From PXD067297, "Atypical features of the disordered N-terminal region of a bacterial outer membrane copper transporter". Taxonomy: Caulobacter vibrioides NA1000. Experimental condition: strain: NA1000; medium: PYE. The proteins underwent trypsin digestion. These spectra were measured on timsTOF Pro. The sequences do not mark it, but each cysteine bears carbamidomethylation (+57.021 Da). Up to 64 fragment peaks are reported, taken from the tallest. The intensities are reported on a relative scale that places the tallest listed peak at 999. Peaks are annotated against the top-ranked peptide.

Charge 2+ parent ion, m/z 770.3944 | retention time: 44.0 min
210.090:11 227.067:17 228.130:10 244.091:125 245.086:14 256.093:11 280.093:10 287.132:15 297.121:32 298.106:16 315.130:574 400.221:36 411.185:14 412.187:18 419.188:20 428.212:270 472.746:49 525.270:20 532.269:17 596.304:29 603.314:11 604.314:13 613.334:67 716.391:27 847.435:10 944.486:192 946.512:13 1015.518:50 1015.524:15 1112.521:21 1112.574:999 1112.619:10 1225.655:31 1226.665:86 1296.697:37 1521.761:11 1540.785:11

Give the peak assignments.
[(419.188, "y3 +EDR"), (532.269, "y4 +I"), (603.314, "y5 +A"), (716.391, "y6 +L"), (847.435, "y7 +M"), (944.486, "y8 +P"), (472.746, "y8++"), (1015.524, "y9 +A"), (1112.574, "y10 +P"), (1225.655, "y11 +L"), (613.334, "y11++"), (1296.697, "y12 +A"), (244.091, "b2 +NE"), (315.130, "b3 +A"), (428.212, "b4 +L"), (525.270, "b5 +P"), (596.304, "b6 +A"), (227.067, "b2-NH3"), (297.121, "b3-H2O"), (298.106, "b3-NH3"), (411.185, "b4-NH3"), (287.132, "a3"), (400.221, "a4")]

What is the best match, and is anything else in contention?
NEALPAPMLAIEDR [0.99]

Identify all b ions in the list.
b2, b3, b4, b5 and b6.